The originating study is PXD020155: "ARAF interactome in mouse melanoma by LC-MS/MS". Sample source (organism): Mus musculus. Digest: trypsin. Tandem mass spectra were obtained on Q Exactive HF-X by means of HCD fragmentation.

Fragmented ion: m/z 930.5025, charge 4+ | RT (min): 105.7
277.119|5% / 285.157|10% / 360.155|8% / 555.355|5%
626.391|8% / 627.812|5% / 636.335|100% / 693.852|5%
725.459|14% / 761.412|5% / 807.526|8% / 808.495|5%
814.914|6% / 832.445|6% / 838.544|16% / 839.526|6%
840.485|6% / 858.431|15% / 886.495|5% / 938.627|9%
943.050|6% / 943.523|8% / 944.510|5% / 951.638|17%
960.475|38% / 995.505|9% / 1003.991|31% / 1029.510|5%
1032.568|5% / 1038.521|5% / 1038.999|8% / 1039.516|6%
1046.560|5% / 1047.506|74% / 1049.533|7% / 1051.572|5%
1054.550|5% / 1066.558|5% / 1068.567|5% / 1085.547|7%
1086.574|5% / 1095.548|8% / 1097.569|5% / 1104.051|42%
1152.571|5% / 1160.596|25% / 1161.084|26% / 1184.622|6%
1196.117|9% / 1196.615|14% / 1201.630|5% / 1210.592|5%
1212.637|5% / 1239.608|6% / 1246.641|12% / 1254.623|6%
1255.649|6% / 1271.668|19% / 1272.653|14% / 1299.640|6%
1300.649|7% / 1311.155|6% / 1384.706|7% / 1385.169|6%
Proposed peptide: AVKDLVVLLFETALLSSGFSLEDPQTHSNRIYR, confident, 99%
Mods: none
Elemental formula: C168H268N44O51
Share of listed intensity explained: 64%
Bonds covered: 17 of 32
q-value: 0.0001
Protein match: Heat shock protein HSP 90-beta (Hsp90ab1, P11499)
Residues: 650-682
Precursor neutral mass: 3717.981 Da
Order taken from the database: A1-V6, G18-F19, L21-E22, P24-Q25, T26-R33
Annotated peaks: y8 = 1046.560, y10 = 1271.668, y10++ = 636.335, y11++ = 693.852, y13++ = 814.914, y14++ = 858.431, y16++ = 960.475, y17++ = 1003.991, y18++ = 1047.506, y19++ = 1104.051, y20++ = 1160.596, y21++ = 1196.117, y22++ = 1246.641, y23++ = 1311.155, y24++ = 1384.706, b6 = 626.391, b7 = 725.459, b8 = 838.544, b9 = 951.638, y18-NH3++ = 1038.999, y19-NH3++ = 1095.548, int FE = 277.119, y21++ M+1 = 1196.615